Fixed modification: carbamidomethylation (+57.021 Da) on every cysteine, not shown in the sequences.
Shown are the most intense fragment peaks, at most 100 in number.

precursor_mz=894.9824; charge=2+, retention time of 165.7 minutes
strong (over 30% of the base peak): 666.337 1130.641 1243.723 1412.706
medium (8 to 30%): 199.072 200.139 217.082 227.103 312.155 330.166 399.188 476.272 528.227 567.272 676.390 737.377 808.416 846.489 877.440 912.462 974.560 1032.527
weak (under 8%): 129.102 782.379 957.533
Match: ESLSEIGVQGITVTEVK [firm, 99%]
Mods: none
Monoisotopic mass: 1787.9517 Da
Mass error: -0.8 ppm
Explained intensity: 54%
Bond coverage: 8 of 16
Source protein: Activator of NRII(GlnL/NtrB) phosphatase (glnK, Q88CE7)
Residues the ladder does not order: E1-S2, S4-E5, G7-V8, G10-I11, T12-V13, T14-K17
What each peak is: 129.102: y1-H2O, 199.072: b2-H2O, 217.082: b2, 312.155: b3-H2O, 330.166: b3, 399.188: b4-H2O, 476.272: y4, 528.227: b5-H2O, 676.390: y6, 846.489: y8, 957.533: y9-NH3, 974.560: y9, 1130.641: y11, 1243.723: y12

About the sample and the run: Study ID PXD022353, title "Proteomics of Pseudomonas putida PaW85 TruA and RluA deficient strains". This one is from Pseudomonas putida KT2440. The peptides result from digestion with trypsin. The data come from LTQ Orbitrap XL.